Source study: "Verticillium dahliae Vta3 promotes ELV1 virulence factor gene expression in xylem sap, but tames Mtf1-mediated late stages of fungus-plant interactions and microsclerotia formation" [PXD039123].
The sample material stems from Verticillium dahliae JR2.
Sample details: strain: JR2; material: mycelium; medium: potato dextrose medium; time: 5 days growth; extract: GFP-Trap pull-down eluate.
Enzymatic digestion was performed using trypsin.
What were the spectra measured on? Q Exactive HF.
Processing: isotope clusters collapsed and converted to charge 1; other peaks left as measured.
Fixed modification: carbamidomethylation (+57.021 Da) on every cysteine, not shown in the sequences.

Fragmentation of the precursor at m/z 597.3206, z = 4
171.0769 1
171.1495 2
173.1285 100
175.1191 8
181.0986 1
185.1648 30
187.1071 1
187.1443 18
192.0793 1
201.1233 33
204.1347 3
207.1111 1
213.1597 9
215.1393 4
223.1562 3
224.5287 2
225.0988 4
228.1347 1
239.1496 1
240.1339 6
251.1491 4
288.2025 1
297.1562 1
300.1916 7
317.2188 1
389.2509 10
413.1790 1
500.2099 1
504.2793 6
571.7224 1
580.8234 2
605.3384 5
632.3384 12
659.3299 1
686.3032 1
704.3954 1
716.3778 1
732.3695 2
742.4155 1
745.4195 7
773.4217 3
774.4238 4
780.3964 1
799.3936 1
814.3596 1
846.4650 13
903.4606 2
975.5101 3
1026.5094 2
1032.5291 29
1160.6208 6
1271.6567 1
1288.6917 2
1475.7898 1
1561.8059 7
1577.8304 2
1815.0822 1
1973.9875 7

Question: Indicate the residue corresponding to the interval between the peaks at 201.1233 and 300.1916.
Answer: Taking the difference yields 99.0683, in agreement with valine (V), residue mass 99.0684.

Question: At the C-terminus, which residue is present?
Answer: Arginine (R).

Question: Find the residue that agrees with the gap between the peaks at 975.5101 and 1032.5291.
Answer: Observed difference: 57.0190. Matching residue: glycine (G). Residue mass: 57.0215.

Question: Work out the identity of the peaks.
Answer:
m/z 175.1191: y1
m/z 288.2025: y2
m/z 389.2509: y3
m/z 504.2793: y4
m/z 632.3384: y5
m/z 745.4195: y6
m/z 846.4650: y7
m/z 975.5101: y8
m/z 1032.5291: y9
m/z 1160.6208: y10
m/z 580.8234: y10++
m/z 1288.6917: y11
m/z 1561.8059: y14
m/z 1973.9875: y18
m/z 201.1233: b2
m/z 300.1916: b3
m/z 1271.6567: y11-NH3
m/z 173.1285: a2
m/z 185.1648: internal VI-CO
m/z 187.1071: internal SV
m/z 187.1443: internal TL-CO
m/z 213.1597: internal VI
m/z 215.1393: internal TL
m/z 225.0988: internal SH
m/z 228.1347: internal VQ
m/z 413.1790: internal STSH

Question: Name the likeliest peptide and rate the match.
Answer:
1) TVVISTSHSSVQKGETLQDTLR (0.99)

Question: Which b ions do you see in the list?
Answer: b2 and b3.